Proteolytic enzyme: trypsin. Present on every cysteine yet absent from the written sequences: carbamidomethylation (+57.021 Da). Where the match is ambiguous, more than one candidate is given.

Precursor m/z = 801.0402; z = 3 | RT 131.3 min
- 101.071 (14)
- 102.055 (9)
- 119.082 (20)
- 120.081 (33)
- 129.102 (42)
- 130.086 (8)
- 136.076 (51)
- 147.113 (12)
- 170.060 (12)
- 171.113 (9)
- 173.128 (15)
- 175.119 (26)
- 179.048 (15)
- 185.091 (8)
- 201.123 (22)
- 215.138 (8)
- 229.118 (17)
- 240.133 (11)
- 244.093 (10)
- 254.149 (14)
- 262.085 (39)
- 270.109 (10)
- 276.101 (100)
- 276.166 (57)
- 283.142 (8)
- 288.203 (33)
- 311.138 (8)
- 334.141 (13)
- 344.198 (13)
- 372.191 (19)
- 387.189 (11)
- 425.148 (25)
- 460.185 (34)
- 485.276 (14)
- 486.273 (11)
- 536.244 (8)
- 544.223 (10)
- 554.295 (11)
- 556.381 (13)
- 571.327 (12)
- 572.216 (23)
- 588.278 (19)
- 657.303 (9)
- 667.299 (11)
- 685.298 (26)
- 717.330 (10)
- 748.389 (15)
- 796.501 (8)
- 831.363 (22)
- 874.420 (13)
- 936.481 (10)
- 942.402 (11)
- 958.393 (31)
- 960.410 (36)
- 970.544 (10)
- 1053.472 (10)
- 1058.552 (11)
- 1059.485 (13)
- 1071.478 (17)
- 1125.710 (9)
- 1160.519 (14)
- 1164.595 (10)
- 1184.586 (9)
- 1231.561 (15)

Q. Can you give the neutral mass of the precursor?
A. It comes to 2400.099 Da, via (m/z − 1.00728) × 3.

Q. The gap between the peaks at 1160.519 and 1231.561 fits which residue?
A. The step is 71.042; alanine (A) has residue mass 71.037 and matches it.

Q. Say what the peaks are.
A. Imm-E = 102.055, Imm-F = 120.081, Imm-Y = 136.076, int. IG = 171.113, int. TV-CO = 173.128, y1 = 179.048, int. PS = 185.091, int. TV = 201.123, int. DI = 229.118, int. EN = 244.093, b2 = 262.085, y2 = 276.101, int. YF-CO = 283.142, int. YF = 311.138, int. IGTD = 387.189, b3 = 425.148, y4 = 460.185, a4 = 544.223, b4 = 572.216, y5 = 588.278, y12-NH3 2+ = 657.303, b5-H2O = 667.299, b5 = 685.298, y6 = 717.330, y7 = 831.363, y8-H2O = 942.402, b8 = 958.393, y8 = 960.410, b9-H2O = 1053.472, y9 = 1059.485, b9 = 1071.478, y10 = 1160.519, y11 = 1231.561

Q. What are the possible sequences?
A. TCYFIGTDIVATVENEKPSPC
Match confidence: very high

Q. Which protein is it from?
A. Voltage-dependent L-type calcium channel subunit alpha-1S (Cacna1s, Q02789), residues 225 to 245.

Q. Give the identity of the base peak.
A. The ion observed at m/z 276.101 is y2. It represents the last 2 residues (PC), charge 1+.